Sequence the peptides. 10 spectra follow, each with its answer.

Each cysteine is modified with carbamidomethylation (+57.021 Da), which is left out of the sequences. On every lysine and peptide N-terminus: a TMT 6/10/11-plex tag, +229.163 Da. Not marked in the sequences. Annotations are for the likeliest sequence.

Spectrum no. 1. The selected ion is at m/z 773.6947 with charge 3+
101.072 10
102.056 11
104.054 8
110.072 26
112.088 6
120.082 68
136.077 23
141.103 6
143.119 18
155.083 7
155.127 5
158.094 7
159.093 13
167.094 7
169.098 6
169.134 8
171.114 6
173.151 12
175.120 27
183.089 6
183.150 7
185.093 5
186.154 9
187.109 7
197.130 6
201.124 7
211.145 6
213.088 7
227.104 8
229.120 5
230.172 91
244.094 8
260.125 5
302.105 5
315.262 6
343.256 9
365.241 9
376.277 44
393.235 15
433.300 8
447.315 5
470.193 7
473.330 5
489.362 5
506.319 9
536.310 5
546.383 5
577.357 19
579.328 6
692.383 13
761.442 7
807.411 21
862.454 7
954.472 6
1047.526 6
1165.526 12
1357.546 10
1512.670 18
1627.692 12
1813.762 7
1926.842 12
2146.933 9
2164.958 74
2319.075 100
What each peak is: 376.277 = y1 +K | 536.310 = y2 +C | 1165.526 = y7 | 1512.670 = y10 +FAE | 1627.692 = y11 +D | 1813.762 = y13 +AD | 1926.842 = y14 +I | 393.235 = b1 +Y | 506.319 = b2 +I | 577.357 = b3 +A | 692.383 = b4 +D | 807.411 = b5 +D | 954.472 = b6 +F | 365.241 = a1 | 2319.075 = p | 102.056 = imm(E) | 104.054 = imm(M) | 120.082 = imm(F) | 136.077 = imm(Y) | 230.172 = whole tag
Best match: YIADDFAEAFEMECK, carrying a sodium ion in place of a proton (+21.982 Da) at an undetermined site (confidence 0.90)
Protein's organism: Cupriavidus necator | Observed mass: 2318.062 Da

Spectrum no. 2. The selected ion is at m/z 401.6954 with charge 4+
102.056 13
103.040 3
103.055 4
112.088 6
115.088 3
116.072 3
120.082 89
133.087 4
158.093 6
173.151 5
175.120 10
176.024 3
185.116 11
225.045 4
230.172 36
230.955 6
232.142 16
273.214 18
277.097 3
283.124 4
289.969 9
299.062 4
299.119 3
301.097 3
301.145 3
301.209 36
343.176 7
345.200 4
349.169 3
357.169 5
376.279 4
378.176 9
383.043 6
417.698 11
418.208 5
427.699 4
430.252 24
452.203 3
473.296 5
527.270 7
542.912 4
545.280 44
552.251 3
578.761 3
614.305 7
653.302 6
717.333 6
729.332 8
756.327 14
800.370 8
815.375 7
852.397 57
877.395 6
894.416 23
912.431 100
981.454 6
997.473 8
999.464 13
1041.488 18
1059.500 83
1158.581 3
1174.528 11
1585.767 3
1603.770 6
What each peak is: 175.120 = y1 +R | 232.142 = y2 +G | 815.375 = y7 | 912.431 = y8 +P | 1059.500 = y9 +F | 1174.528 = y10 +D | 301.209 = b1 +A | 430.252 = b2 +E | 545.280 = b3 +D | 158.093 = y1-NH3 | 894.416 = y8-H2O | 1041.488 = y9-H2O | 578.761 = y10-H2O++ | 527.270 = b3-H2O | 273.214 = a1 | 1603.770 = p | 102.056 = imm(E) | 112.088 = imm(R-NH3) | 120.082 = imm(F) | 230.172 = whole tag
Best match: AEDFPFVLGEGR with a calcium ion in place of two protons (+37.947 Da); the site is not settled (confidence 0.90)
Protein's organism: Cupriavidus necator | Observed mass: 1602.752 Da

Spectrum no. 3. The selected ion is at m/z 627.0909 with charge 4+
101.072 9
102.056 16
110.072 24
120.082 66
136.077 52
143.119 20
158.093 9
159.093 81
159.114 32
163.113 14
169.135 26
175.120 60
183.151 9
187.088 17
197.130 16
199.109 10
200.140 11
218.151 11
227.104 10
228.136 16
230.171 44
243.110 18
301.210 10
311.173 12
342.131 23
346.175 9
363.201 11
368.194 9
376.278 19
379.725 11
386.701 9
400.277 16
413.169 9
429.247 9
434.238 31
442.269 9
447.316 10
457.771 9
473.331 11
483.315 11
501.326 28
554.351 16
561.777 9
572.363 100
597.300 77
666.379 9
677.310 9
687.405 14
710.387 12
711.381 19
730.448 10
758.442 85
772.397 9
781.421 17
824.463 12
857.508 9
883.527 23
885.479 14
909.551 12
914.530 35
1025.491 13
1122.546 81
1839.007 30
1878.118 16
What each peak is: 175.120 = y1 +R | 363.201 = y3 +ST | 434.238 = y4 +A | 597.300 = y5 +Y | 710.387 = y6 +I | 781.421 = y7 +A | 1025.491 = y9 +ED | 1122.546 = y10 +P | 561.777 = y10++ | 301.210 = b1 +A | 400.277 = b2 +V | 501.326 = b3 +T | 572.363 = b4 +A | 758.442 = b5 +W | 857.508 = b6 +V | 914.530 = b7 +G | 158.093 = y1-NH3 | 346.175 = y3-NH3 | 483.315 = b3-H2O | 554.351 = b4-H2O | 473.331 = a3 | 730.448 = a5 | 199.109 = internal-PE-CO | 200.140 = internal-NL-CO | 227.104 = internal-PE | 228.136 = internal-NL | 243.110 = internal-GAN | 342.131 = internal-PED | 413.169 = internal-PEDA | 102.056 = imm(E) | 136.077 = imm(Y) | 159.093 = imm(W) | 230.171 = whole tag
Best match: AVTAWVGLGANLPEDAIYASTR selected as M+1 (confidence 0.99)
Mods: only the fixed ones | Chemical formula: C110[13C]4H179N28[15N]O34 | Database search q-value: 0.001 | Protein's organism: Cupriavidus necator | Observed mass: 2504.334 Da (M+1 peak)

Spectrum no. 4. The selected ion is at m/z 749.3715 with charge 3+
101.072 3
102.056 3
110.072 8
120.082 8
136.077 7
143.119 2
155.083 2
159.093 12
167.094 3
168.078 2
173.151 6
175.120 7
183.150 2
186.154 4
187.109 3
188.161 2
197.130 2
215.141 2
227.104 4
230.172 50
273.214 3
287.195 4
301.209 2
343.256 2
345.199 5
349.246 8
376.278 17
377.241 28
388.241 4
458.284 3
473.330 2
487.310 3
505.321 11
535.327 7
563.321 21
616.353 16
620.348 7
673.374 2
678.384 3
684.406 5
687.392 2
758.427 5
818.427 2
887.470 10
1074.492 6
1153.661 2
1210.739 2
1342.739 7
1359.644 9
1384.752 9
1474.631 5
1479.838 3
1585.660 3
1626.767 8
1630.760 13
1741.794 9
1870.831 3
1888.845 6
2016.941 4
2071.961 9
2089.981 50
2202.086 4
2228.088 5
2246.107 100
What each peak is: 376.278 = y1 +K | 505.321 = y2 +E | 620.348 = y3 +D | 1074.492 = y7 | 1359.644 = y9 +WV | 1630.760 = y12 +AAE | 287.195 = b1 +G | 388.241 = b2 +T | 616.353 = b4 +ID | 687.392 = b5 +A | 758.427 = b6 +A | 887.470 = b7 +E | 1626.767 = b13 | 1741.794 = b14 +D | 1870.831 = b15 +E | 487.310 = y2-H2O | 473.330 = a3 | 2246.107 = p | 102.056 = imm(E) | 136.077 = imm(Y) | 159.093 = imm(W) | 230.172 = whole tag
Best match: GTIDAAEWVGPYDDEK plus a sodium ion in place of a proton (+21.982 Da), site not determined (confidence 0.90)
Protein's organism: Cupriavidus necator | Observed mass: 2245.093 Da

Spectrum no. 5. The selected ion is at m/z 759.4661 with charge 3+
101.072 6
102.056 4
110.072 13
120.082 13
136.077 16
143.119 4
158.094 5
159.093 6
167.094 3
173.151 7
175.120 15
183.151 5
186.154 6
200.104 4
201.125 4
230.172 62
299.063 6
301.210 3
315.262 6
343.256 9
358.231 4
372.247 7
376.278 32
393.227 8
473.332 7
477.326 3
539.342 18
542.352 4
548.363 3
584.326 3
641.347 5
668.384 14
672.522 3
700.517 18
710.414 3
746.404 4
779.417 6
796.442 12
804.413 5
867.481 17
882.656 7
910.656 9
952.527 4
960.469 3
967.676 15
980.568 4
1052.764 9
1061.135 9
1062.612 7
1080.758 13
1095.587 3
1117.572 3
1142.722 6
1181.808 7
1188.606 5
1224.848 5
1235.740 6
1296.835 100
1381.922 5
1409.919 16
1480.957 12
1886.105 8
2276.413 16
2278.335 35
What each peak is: 376.278 = y1 +K | 539.342 = y2 +Y | 668.384 = y3 +Q[Deamidated] | 796.442 = y4 +Q | 867.481 = y5 +A | 980.568 = y6 +I | 1095.587 = y7 +D | 343.256 = b1 +I | 700.517 = b2 +K | 910.656 = b4 +PI | 967.676 = b5 +G | 1080.758 = b6 +L | 1181.808 = b7 +T | 1296.835 = b8 +D | 1409.919 = b9 +I | 1480.957 = b10 +A | 779.417 = y4-NH3 | 315.262 = a1 | 672.522 = a2 | 882.656 = a4 | 1052.764 = a6 | 1381.922 = a9 | 200.104 = internal-AQ | 101.072 = imm(Q) | 136.077 = imm(Y) | 230.172 = whole tag
Best match: IKPIGLTDIAQQ[Deamidated]YK (confidence 0.99)
Mods: deamidation on Q12 | Chemical formula: C97[13C]12H181N20[15N]3O28 | Protein's organism: Cupriavidus necator | Observed mass: 2275.376 Da

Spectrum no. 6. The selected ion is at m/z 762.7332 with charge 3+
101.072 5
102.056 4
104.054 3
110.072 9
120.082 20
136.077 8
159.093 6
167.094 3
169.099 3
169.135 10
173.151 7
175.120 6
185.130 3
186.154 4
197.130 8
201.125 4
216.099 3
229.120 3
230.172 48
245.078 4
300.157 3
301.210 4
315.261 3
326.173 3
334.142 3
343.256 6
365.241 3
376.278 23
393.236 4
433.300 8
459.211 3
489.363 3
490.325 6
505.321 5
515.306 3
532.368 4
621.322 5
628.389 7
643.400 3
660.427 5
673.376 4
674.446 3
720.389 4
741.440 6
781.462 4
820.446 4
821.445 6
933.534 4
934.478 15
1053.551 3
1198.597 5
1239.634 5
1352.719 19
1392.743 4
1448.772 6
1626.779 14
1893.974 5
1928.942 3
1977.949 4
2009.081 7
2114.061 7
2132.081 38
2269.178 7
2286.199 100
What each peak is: 376.278 = y1 +K | 433.300 = y2 +G | 532.368 = y3 +V | 660.427 = y4 +Q | 1053.551 = y9 | 1239.634 = y10 +W | 1352.719 = y11 +I | 1893.974 = y16 | 393.236 = b1 +Y | 621.322 = b3 +NN | 720.389 = b4 +V | 1626.779 = b13 | 643.400 = y4-NH3 | 365.241 = a1 | 2286.199 = p | 101.072 = imm(Q) | 136.077 = imm(Y) | 159.093 = imm(W) | 230.172 = whole tag
Best match: YNNVVDIWGAAGDQVGK plus a sodium ion in place of a proton (+21.982 Da), site not determined (confidence 0.90)
Protein's organism: Cupriavidus necator | Observed mass: 2285.178 Da

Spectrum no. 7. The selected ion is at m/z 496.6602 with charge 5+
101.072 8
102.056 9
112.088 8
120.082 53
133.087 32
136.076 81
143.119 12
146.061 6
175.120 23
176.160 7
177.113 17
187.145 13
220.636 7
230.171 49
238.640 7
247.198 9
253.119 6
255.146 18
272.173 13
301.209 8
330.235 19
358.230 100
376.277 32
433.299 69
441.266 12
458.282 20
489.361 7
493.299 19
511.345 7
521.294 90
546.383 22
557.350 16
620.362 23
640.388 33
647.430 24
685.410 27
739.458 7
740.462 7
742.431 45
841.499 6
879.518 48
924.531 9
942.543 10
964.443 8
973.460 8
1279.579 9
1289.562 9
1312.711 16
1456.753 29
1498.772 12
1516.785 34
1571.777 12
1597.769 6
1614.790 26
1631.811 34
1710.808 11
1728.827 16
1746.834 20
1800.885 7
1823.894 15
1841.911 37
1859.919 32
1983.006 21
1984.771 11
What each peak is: 175.120 = y1 +R | 272.173 = y2 +P | 220.636 = y4++ +PA | 1631.811 = y11 | 1746.834 = y12 +D | 1859.919 = y13 +I | 358.230 = b1 +Q | 521.294 = b2 +Y | 620.362 = b3 +V | 255.146 = y2-NH3 | 1614.790 = y11-NH3 | 1728.827 = y12-H2O | 1841.911 = y13-H2O | 330.235 = a1 | 493.299 = a2 | 101.072 = imm(Q) | 112.088 = imm(R-NH3) | 136.076 = imm(Y) | 230.171 = whole tag
Best match: QYVIDDYKQYNLPAPR, carrying a calcium ion in place of two protons (+37.947 Da) at an undetermined site (confidence 0.90)
Protein's organism: Cupriavidus necator | Observed mass: 2478.265 Da

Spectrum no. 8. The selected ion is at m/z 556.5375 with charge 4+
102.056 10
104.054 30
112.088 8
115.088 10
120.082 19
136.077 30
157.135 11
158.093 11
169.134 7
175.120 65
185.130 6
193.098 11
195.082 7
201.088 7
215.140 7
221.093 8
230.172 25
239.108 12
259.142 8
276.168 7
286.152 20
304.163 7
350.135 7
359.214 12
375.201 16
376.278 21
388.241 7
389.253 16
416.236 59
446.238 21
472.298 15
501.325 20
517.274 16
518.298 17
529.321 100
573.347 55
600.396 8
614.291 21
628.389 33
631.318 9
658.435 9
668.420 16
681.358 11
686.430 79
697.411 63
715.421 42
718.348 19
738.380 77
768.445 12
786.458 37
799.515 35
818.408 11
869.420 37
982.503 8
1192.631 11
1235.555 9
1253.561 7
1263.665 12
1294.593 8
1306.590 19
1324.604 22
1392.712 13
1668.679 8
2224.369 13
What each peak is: 175.120 = y1 +R | 304.163 = y2 +E | 375.201 = y3 +A | 446.238 = y4 +A | 517.274 = y5 +A | 259.142 = y5++ | 631.318 = y6 +N | 718.348 = y7 +S | 1253.561 = y12 | 1324.604 = y13 +A | 416.236 = b2 +GE | 529.321 = b3 +L | 628.389 = b4 +V | 715.421 = b5 +S | 786.458 = b6 +A | 1192.631 = b10 | 1263.665 = b11 +A | 1392.712 = b12 +E | 158.093 = y1-NH3 | 286.152 = y2-H2O | 614.291 = y6-NH3 | 1235.555 = y12-H2O | 1306.590 = y13-H2O | 697.411 = b5-H2O | 768.445 = b6-H2O | 388.241 = a2 | 501.325 = a3 | 600.396 = a4 | 157.135 = internal-AI-CO | 185.130 = internal-AI | 201.088 = internal-AE | 102.056 = imm(E) | 112.088 = imm(R-NH3) | 230.172 = whole tag
Best match: GELVSAIAAEAELSNAAAER with a sodium ion in place of a proton (+21.982 Da) (unlocalised) (confidence 0.90)
Protein's organism: Cupriavidus necator | Observed mass: 2222.121 Da

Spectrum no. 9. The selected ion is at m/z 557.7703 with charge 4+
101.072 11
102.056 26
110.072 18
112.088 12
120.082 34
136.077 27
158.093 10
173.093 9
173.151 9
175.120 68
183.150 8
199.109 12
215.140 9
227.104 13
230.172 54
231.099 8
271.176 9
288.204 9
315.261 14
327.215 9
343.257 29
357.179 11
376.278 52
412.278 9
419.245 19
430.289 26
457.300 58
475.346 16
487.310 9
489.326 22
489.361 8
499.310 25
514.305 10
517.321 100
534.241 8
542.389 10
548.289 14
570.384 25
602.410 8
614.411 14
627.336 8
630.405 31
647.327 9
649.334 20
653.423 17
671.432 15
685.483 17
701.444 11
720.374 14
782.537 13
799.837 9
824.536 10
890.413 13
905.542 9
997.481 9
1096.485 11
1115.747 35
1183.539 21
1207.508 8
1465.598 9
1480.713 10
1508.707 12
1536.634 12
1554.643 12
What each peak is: 175.120 = y1 +R | 288.204 = y2 +I | 419.245 = y3 +M | 548.289 = y4 +E | 649.334 = y5 +T | 720.374 = y6 +A | 799.837 = y14++ | 343.257 = b1 +L | 430.289 = b2 +S | 517.321 = b3 +S | 630.405 = b4 +I | 701.444 = b5 +A | 997.481 = b7 +E[Cation:Ca]E | 1183.539 = b9 +EG | 1508.707 = b12 +VPE | 158.093 = y1-NH3 | 271.176 = y2-NH3 | 412.278 = b2-H2O | 499.310 = b3-H2O | 315.261 = a1 | 489.326 = a3 | 602.410 = a4 | 1480.713 = a12 | 173.093 = internal-AT | 199.109 = internal-PE-CO | 227.104 = internal-PE | 231.099 = internal-TE | 102.056 = imm(E) | 112.088 = imm(R-NH3) | 230.172 = whole tag
Best match: LSSIAEEEGVPEATEMIR with a calcium ion in place of two protons (+37.947 Da) (unlocalised) (confidence 0.90)
Protein's organism: Cupriavidus necator | Observed mass: 2227.052 Da

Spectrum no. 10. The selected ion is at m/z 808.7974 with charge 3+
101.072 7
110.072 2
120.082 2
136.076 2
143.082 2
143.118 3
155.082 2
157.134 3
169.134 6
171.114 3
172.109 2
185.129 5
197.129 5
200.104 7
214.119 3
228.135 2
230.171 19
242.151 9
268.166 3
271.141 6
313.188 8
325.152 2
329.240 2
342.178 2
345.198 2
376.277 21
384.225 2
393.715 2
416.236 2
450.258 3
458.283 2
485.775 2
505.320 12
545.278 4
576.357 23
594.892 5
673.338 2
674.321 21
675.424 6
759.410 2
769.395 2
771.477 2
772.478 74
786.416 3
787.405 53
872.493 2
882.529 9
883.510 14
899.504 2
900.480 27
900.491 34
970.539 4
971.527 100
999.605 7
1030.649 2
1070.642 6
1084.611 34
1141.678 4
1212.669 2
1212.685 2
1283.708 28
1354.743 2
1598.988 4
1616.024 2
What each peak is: 376.277 = y1 +K | 505.320 = y2 +E | 576.357 = y3 +A | 675.424 = y4 +V | 772.478 = y5 +P | 999.605 = y7 +VQ | 1070.642 = y8 +A | 1141.678 = y9 +A | 345.198 = b1 +D | 416.236 = b2 +A | 545.278 = b3 +Q[Deamidated] | 674.321 = b4 +E | 787.405 = b5 +L | 900.491 = b6 +L | 971.527 = b7 +A | 1084.611 = b8 +I | 1212.669 = b9 +Q | 1283.708 = b10 +A | 1354.743 = b11 +A | 882.529 = y6-H2O | 883.510 = y6-NH3 | 769.395 = b5-H2O | 759.410 = a5 | 872.493 = a6 | 143.082 = internal-AA | 143.118 = internal-AV-CO | 157.134 = internal-LA-CO | 169.134 = internal-PV-CO | 171.114 = internal-AV | 172.109 = internal-QA-CO | 185.129 = internal-LA | 197.129 = internal-PV | 200.104 = internal-QA | 214.119 = internal-AAA | 228.135 = internal-VQ | 242.151 = internal-IQ | 268.166 = internal-PVA | 271.141 = internal-QAA | 313.188 = internal-AIQ | 342.178 = internal-QAAA | 384.225 = internal-AIQA | 101.072 = imm(Q) | 230.171 = whole tag
Best match: DAQ[Deamidated]ELLAIQAAAVQPVAEK (confidence 0.99)
Mods: deamidation on Q3 | Chemical formula: C102[13C]8H184N24[15N]2O34 | Protein's organism: Cupriavidus necator | Observed mass: 2423.370 Da

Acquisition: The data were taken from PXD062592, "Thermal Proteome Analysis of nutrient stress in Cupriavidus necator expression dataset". Source species: Cupriavidus necator H16. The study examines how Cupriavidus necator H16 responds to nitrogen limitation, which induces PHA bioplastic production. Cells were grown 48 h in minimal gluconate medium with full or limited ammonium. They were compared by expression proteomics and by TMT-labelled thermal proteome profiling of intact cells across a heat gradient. Cleavage enzyme: trypsin. Note that the instrument was Q Exactive. Note that fragments of known charge are reported as if singly charged.